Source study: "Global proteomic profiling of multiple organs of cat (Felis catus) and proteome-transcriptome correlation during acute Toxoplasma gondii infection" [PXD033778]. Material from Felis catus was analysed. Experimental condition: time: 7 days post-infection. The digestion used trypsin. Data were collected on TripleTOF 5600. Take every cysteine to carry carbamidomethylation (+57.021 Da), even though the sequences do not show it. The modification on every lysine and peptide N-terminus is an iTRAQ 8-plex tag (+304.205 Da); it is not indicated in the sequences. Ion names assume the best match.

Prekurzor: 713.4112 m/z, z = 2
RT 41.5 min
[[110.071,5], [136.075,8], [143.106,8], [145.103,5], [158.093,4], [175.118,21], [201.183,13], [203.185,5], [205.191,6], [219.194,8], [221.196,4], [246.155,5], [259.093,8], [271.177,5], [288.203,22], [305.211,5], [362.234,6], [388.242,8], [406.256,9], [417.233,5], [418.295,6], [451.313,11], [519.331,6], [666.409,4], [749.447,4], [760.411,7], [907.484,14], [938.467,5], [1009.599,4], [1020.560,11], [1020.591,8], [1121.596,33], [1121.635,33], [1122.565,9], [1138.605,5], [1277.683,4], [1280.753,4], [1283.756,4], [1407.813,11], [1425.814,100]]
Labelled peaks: 175.118 [y1] | 288.203 [y2] | 760.411 [y6] | 907.484 [y7] | 1020.560 [y8] | 406.256 [b1] | 519.331 [b2] | 666.409 [b3] | 1009.599 [b6] | 1138.605 [b7] | 158.093 [y1-NH3] | 271.177 [y2-NH3] | 749.447 [b4-H2O] | 1425.814 [prec] | 305.211 [cleaved tag]
Assignment: TLFTLEELR
Conf.: 99%
Lower-ranked matches: n/a
Modifications: only the fixed ones
Chemical formula: C58[13C]7H108N15[15N]O19
Theoretical neutral mass: 1424.8182 Da
Mass error: -7.2 ppm
Intensity explained: 50%
Protein: Unconventional myosin-Id (MYO1E, A0ABI7Y7B4)
Neutral mass: 1424.808 Da